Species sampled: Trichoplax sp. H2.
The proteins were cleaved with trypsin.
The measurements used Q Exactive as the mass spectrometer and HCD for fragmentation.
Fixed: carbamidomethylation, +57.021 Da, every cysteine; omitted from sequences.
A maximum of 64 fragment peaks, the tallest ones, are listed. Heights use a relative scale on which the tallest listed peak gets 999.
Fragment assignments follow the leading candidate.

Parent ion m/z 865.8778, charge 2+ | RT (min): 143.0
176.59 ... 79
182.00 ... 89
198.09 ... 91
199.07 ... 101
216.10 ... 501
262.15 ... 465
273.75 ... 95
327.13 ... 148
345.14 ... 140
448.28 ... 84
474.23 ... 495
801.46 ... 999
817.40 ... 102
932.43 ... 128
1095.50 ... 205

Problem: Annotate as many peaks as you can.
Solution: {"198.09": "b2-H2O+", "199.07": "b2-NH3+", "216.10": "b2+", "262.15": "y2+", "327.13": "b3-H2O+", "345.14": "b3+", "474.23": "y4+", "817.40": "y7+", "932.43": "y8+", "1095.50": "y9+"}

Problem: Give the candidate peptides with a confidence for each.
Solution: NTEYQYDTELPDSR
Conf.: firm